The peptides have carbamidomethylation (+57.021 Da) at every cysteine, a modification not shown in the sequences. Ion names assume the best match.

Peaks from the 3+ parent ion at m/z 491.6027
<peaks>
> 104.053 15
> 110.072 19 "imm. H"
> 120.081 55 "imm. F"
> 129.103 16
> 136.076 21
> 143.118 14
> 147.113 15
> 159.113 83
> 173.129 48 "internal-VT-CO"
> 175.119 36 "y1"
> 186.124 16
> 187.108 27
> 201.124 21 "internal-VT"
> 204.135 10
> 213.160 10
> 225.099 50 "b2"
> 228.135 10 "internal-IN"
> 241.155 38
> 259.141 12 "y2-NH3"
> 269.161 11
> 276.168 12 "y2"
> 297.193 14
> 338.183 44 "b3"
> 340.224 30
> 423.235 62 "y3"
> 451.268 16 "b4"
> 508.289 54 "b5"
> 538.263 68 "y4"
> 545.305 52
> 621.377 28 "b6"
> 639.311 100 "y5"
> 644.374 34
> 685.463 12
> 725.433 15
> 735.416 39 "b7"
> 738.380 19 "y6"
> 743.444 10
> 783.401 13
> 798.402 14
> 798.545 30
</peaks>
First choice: SHLLGINVTDFTR 99%
Monoisotopic mass: 1471.7783 Da
Precursor mass error: +5.4 ppm
Matched intensity: 58%
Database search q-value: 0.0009
Species: Homo sapiens
Residues the ladder does not order: S1-H2

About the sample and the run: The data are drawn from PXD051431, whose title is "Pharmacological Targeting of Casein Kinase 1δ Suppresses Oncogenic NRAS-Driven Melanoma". organism=Homo sapiens. The study asks how oncogenic NRAS Q61 mutants are stabilised in melanoma and identifies CK1δ and the deubiquitinase USP46 as regulators. Tandem affinity purification coupled to mass spectrometry was used to find interactors of FLAG-S-tagged NRAS Q61R and USP46, compared with an empty vector control, in melanoma cells. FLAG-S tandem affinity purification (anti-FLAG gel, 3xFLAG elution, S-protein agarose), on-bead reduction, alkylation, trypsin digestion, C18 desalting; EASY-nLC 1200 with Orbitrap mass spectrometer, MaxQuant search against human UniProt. The sample: strain: SK-MEL-103; material: cells; treatment: bait: FLAG-S-NRAS Q61R; extract: tandem affinity purification (anti-FLAG then S-protein). Proteins were digested with trypsin. Instrument = Q Exactive; fragmentation = HCD.